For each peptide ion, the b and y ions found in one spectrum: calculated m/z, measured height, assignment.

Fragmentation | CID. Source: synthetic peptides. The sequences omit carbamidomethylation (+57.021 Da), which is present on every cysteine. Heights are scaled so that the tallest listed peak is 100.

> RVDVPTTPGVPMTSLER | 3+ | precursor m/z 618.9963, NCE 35
```text
175.119(1) "y_1"
186.106(1) "b_3²⁺"
209.126(1) "y_3²⁺"
256.177(1) "b_2"
284.166(1) "b_5²⁺"
303.166(1) "y_5²⁺"
304.162(1) "y_2"
334.690(1) "b_6²⁺"
371.204(1) "b_3"
385.214(1) "b_7²⁺"
417.213(77) "y_7²⁺"
417.246(77) "y_3"
433.740(1) "b_8²⁺"
462.251(9) "b_9²⁺"
466.747(2) "y_8²⁺"
470.272(8) "b_4"
495.258(1) "y_9²⁺"
504.278(4) "y_4"
511.785(92) "b_10²⁺"
543.784(54) "y_10²⁺"
560.311(4) "b_11²⁺"
567.325(1) "b_5"
594.308(5) "y_11²⁺"
605.325(5) "y_5"
668.373(3) "b_6"
676.356(6) "b_13²⁺"
693.358(4) "y_13²⁺"
719.872(2) "b_14²⁺"
736.366(3) "y_6"
742.893(4) "y_14²⁺"
769.420(44) "b_7"
776.414(3) "b_15²⁺"
800.406(1) "y_15²⁺"
833.419(100) "y_7"
840.935(2) "b_16²⁺"
866.473(1) "b_8"
923.495(9) "b_9"
932.487(1) "y_8"
989.508(2) "y_9"
1022.563(26) "b_10"
1086.561(6) "y_10"
1119.616(1) "b_11"
1187.609(1) "y_11"
1288.657(1) "y_12"
```

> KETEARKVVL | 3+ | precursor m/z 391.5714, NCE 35
```text
132.102(5) "y_1"
231.170(3) "y_2"
258.145(2) "b_2"
280.140(1) "b_5²⁺"
307.721(1) "y_5²⁺"
330.239(1) "y_3"
343.240(100) "y_6²⁺"
358.190(1) "b_6²⁺"
359.193(1) "b_3"
407.761(1) "y_7²⁺"
422.238(1) "b_7²⁺"
458.285(11) "y_8²⁺"
458.334(11) "y_4"
471.772(6) "b_8²⁺"
488.235(8) "b_4"
521.306(25) "b_9²⁺"
522.806(41) "y_9²⁺"
559.272(1) "b_5"
614.435(1) "y_5"
685.472(1) "y_6"
715.373(1) "b_6"
814.515(1) "y_7"
843.468(1) "b_7"
915.562(1) "y_8"
942.537(1) "b_8"
```

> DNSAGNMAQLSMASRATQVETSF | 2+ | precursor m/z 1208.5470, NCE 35
```text
354.166(1) "y_3"
388.146(1) "b_4"
445.168(1) "b_5"
483.209(5) "y_4"
559.211(2) "b_6"
582.277(11) "y_5"
664.319(1) "y_12²⁺"
690.251(3) "b_7"
710.336(7) "y_6"
761.288(2) "b_8"
764.377(1) "y_14²⁺"
803.359(2) "b_16²⁺"
811.383(4) "y_7"
828.406(1) "y_15²⁺"
853.883(4) "b_17²⁺"
882.420(3) "y_8"
889.347(6) "b_9"
917.912(11) "b_18²⁺"
929.445(1) "y_17²⁺"
967.446(34) "b_19²⁺"
986.467(9) "y_18²⁺"
1002.431(10) "b_10"
1014.977(5) "y_19²⁺"
1031.968(34) "b_20²⁺"
1038.521(10) "y_9"
1050.496(2) "y_20²⁺"
1082.491(30) "b_21²⁺"
1089.463(16) "b_11"
1094.012(9) "y_21²⁺"
1125.553(58) "y_10"
1126.008(58) "b_22²⁺"
1151.034(100) "y_22²⁺"
1196.591(9) "y_11"
1220.503(2) "b_12"
1291.541(5) "b_13"
1327.631(10) "y_12"
1378.573(3) "b_14"
1414.663(32) "y_13"
1527.747(13) "y_14"
1534.674(12) "b_15"
1605.711(14) "b_16"
1655.806(10) "y_15"
1706.758(20) "b_17"
1726.843(8) "y_16"
1834.817(35) "b_18"
1857.883(3) "y_17"
1933.885(25) "b_19"
1971.926(1) "y_18"
```

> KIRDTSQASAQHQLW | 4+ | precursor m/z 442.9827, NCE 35
```text
133.434(1) "b_3³⁺"
205.097(100) "y_1"
205.459(100) "b_5³⁺"
234.470(1) "b_6³⁺"
242.186(1) "b_2"
257.161(2) "b_4²⁺"
277.156(1) "b_7³⁺"
292.153(1) "y_4²⁺"
300.835(2) "b_8³⁺"
307.685(1) "b_5²⁺"
318.181(6) "y_2"
329.845(10) "b_9³⁺"
351.201(1) "b_6²⁺"
353.524(2) "b_10³⁺"
356.182(4) "y_5²⁺"
391.701(4) "y_6²⁺"
396.211(2) "b_11³⁺"
398.287(2) "b_3"
415.230(9) "b_7²⁺"
435.217(3) "y_7²⁺"
446.240(1) "y_3"
450.749(9) "b_8²⁺"
470.735(1) "y_8²⁺"
509.915(1) "y_13³⁺"
513.314(77) "b_4"
529.783(11) "b_10²⁺"
534.765(1) "y_9²⁺"
547.609(41) "y_14³⁺"
578.281(1) "y_10²⁺"
583.299(4) "y_4"
593.812(6) "b_11²⁺"
614.362(1) "b_5"
662.342(5) "b_12²⁺"
686.318(1) "y_12²⁺"
701.394(1) "b_6"
711.357(8) "y_5"
726.371(6) "b_13²⁺"
764.369(1) "y_13²⁺"
782.394(5) "y_6"
829.453(1) "b_7"
869.426(1) "y_7"
900.490(1) "b_8"
940.464(1) "y_8"
987.522(1) "b_9"
```